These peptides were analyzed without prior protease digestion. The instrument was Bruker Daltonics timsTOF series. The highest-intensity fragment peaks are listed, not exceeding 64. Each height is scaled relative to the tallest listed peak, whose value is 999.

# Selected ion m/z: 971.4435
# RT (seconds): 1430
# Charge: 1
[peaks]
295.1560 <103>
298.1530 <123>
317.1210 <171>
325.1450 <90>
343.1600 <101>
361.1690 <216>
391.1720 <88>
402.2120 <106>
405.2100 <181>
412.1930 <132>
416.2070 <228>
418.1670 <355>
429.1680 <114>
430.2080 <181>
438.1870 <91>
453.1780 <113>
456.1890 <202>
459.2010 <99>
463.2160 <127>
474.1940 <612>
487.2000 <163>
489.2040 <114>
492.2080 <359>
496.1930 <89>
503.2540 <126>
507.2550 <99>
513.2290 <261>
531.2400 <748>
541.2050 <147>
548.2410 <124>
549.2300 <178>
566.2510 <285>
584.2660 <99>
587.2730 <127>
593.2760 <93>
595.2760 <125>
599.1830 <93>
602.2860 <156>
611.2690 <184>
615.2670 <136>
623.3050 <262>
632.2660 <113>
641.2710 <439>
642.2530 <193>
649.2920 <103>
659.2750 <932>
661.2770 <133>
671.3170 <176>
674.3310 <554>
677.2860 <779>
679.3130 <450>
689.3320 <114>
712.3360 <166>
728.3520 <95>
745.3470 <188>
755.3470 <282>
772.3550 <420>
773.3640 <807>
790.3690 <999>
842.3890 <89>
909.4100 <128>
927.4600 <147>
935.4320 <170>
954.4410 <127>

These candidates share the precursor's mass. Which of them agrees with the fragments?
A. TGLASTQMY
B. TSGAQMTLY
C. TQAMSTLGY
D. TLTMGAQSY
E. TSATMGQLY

Option E: TSATMGQLY. Matched ions (b and y): 1 for A, 3 for B, 2 for C, 1 for D and 5 for E.

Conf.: 99%
Assigned peaks: internal-MGQ (317.1210), b4-H2O (343.1600), b4 (361.1690), y3-H2O (405.2100), internal-TMGQ (418.1670), internal-MGQL (430.2080), y4-NH3 (463.2160), b5-H2O (474.1940), b5 (492.2080), b6 (549.2300), a7 (649.2920), b7-H2O (659.2750), b7 (677.2860), b8-H2O (772.3550), b8 (790.3690)